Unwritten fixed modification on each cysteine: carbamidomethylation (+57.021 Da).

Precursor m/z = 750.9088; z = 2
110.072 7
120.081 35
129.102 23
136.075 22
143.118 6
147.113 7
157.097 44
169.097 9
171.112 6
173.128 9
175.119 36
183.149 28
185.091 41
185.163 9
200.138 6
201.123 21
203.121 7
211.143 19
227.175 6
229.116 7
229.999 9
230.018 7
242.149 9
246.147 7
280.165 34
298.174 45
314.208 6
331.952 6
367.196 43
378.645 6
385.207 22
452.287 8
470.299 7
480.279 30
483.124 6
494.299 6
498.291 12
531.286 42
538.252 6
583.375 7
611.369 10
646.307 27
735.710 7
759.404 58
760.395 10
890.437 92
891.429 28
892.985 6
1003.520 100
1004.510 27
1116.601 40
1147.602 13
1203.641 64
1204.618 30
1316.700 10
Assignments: 1003.520 is y8+, 890.437 is y7+, 1203.641 is y10+, 759.404 is y6+, 298.174 is b3+, 157.097 is a2+, 367.196 is b4-H2O+, 531.286 is y4+, 185.091 is b2+, 1116.601 is y9+, 175.119 is y1+, 280.165 is b3-H2O+, 480.279 is b5-H2O+, 183.149 is int. PL-CO, 646.307 is y5+, 385.207 is b4+, 201.123 is int. LS, 211.143 is int. PL, 498.291 is b5+, 1316.700 is y11+, 611.369 is b6+, 173.128 is int. LS-CO, 470.299 is a5+, 583.375 is a6+, 229.116 is int. ID, 314.208 is int. LSL, 227.175 is int. LL
Peptide matches: {"SPLSLLMIDNIER": "99%"}
Modifications: none
Elemental formula: C65H113N17O21S
Calculated monoisotopic mass: 1499.8018 Da
Error: +0.9 ppm
Matched intensity: 72%
Source protein: Vesicle-fusing ATPase (TGGT1_318510, A0A125YPA5)
Protein positions: 594-606
Organism: Toxoplasma gondii
Neutral mass: 1499.803 Da
Residues the ladder does not order: S1-P2, N10-E12

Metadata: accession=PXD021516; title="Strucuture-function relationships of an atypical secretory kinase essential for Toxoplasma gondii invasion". The sample was obtained from Toxoplasma gondii GT1. Toxoplasma gondii tachyzoites with the rhoptry kinase RON13 knocked down were compared with parental parasites. RON4 was immunoprecipitated and analysed by mass spectrometry to study the RON complex. The study aims to show how RON13 affects phosphorylation and invasion. Digestion: trypsin. The data come from Q Exactive Plus.